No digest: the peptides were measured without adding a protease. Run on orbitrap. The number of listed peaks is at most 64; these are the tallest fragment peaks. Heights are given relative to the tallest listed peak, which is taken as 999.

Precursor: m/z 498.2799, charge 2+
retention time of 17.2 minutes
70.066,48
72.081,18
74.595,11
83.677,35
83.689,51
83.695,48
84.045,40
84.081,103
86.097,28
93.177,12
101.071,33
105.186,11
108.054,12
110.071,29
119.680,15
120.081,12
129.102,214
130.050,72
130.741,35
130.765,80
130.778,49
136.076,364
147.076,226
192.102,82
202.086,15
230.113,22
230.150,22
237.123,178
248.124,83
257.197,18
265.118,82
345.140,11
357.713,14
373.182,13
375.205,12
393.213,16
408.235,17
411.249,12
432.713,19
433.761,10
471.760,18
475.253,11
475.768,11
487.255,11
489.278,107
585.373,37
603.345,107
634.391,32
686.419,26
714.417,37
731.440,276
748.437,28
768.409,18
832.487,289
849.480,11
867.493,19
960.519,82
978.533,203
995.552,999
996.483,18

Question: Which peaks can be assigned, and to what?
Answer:
147.076,y1
248.124,y2
475.253,y4
603.345,y5
731.440,y6
832.487,y7
265.118,b2
393.213,b3
634.391,b5
748.437,b6
849.480,b7
130.050,y1-NH3
230.113,y2-H2O
345.140,y3-NH3
714.417,y6-NH3
357.713,y6-NH3^2
408.235,y7-NH3^2
375.205,b3-H2O
237.123,a2
489.278,precursor-H2O^2
995.552,precursor
230.150,internal TK
257.197,internal KK
84.045,Imm-Q-NH3
84.081,Imm-K-NH3
86.097,Imm-L/I
101.071,Imm-Q
136.076,Imm-Y

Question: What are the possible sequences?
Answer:
- YTKKLNTQ [0.99]